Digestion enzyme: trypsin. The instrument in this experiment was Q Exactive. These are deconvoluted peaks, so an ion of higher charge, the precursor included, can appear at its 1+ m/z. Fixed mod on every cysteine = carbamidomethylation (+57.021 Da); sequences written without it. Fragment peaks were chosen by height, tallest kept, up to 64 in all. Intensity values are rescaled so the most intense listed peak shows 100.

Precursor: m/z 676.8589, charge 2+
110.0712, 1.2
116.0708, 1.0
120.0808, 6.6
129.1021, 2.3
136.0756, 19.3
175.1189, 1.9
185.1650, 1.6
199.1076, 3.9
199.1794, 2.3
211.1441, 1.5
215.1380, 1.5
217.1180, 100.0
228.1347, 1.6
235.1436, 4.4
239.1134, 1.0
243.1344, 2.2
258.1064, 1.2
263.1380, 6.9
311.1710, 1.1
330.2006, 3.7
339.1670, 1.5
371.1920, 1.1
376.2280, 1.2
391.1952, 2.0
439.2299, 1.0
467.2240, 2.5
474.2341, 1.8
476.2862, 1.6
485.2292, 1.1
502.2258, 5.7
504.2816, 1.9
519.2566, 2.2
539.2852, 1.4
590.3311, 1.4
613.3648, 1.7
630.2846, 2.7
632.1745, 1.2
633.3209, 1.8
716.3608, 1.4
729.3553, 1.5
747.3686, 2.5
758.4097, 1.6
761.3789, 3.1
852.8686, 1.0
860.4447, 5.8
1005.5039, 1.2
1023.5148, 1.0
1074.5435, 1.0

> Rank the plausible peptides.
YVIEQGGLYLPT
How sure: 0.99

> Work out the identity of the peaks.
136.0756 immonium Y | 199.1076 y2-H2O | 211.1441 internal LP | 215.1380 internal IE-CO | 217.1180 y2 | 228.1347 internal GGL | 235.1436 a2 | 243.1344 internal IE | 258.1064 internal EQ | 263.1380 b2 | 330.2006 y3 | 371.1920 internal IEQ | 376.2280 b3 | 391.1952 internal GGLY | 633.3209 b5 | 729.3553 b7-H2O | 747.3686 b7 | 860.4447 b8 | 1005.5039 b9-H2O | 1023.5148 b9

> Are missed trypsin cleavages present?
Zero.